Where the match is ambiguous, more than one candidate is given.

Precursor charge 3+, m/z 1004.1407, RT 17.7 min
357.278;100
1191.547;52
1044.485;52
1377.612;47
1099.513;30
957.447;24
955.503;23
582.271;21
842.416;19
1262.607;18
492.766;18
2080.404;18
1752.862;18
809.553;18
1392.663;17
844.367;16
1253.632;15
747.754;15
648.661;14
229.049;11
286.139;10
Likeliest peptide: SLYHNQVLSGFAGSTADAFSLFDMFER [very likely]
Mods: none; Elemental formula: C136H196N34O42S; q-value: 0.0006; Neutral mass: 3009.400 Da; Order taken from the database: S1-V7, S9-A16, F22-D23, M24-R27
Peak assignments: 582.271 -> y4; 842.416 -> b7; 844.367 -> y6; 955.503 -> b8; 957.447 -> y7; 1044.485 -> y8; 1191.547 -> y9; 1262.607 -> y10; 1377.612 -> y11

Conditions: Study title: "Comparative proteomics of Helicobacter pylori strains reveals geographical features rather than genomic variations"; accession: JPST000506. Conditions of this sample: organism: Helicobacter pylori. The digesting enzyme was trypsin.